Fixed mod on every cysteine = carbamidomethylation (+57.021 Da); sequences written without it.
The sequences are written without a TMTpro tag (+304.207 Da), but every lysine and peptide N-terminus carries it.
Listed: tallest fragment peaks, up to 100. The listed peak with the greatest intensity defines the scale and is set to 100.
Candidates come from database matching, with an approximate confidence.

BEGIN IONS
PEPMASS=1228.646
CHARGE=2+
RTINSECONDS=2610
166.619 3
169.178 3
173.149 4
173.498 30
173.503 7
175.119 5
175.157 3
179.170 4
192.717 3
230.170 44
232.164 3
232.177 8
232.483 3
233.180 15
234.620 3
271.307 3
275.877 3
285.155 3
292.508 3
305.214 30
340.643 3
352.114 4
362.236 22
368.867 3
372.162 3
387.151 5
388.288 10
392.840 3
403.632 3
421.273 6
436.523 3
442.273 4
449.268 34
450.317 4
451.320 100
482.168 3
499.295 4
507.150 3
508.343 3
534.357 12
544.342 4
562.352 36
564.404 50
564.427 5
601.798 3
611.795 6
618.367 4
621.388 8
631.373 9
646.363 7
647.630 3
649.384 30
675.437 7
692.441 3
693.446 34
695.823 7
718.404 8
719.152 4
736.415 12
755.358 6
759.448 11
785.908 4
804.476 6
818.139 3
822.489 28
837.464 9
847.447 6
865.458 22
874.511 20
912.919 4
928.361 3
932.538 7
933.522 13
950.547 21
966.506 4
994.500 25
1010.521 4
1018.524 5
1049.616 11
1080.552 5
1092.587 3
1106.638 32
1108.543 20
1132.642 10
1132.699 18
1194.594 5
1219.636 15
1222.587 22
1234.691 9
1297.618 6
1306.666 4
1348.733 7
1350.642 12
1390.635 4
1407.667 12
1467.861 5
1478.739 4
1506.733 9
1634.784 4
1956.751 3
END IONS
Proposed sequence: GSLSSEENNQGVQEELK
Est. probability: 99%
Modified residues: only the fixed ones
Intensity explained: 67%
Backbone bonds with an ion: 16 of 16
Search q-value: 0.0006
Neutral mass: 2455.277 Da
Matched peaks:
* 285.155 = QGV internal
* 305.214 = tag ion
* 362.236 = b1
* 387.151 = QEE internal
* 421.273 = a2
* 449.268 = b2
* 451.320 = y1
* 534.357 = a3
* 544.342 = b3-18
* 562.352 = b3
* 564.404 = y2
* 621.388 = a4
* 631.373 = b4-18
* 649.384 = b4
* 675.437 = y3-18
* 693.446 = y3
* 718.404 = b5-18
* 736.415 = b5
* 804.476 = y4-18
* 822.489 = y4
* 837.464 = a6
* 847.447 = b6-18
* 865.458 = b6
* 932.538 = y5-18
* 933.522 = y5-17
* 950.547 = y5
* 966.506 = a7
* 994.500 = b7
* 1049.616 = y6
* 1080.552 = a8
* 1106.638 = y7
* 1108.543 = b8
* 1194.594 = a9
* 1219.636 = parent-18^2
* 1222.587 = b9
* 1234.691 = y8
* 1348.733 = y9
* 1350.642 = b10
* 1390.635 = b11-17
* 1407.667 = b11
* 1478.739 = a12
* 1506.733 = b12
* 1634.784 = b13

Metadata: Sample from Rattus norvegicus. Experimental condition: material: whole brain. For digestion, trypsin was used. Mass spectrometer: Orbitrap Fusion. Fragmentation method: HCD.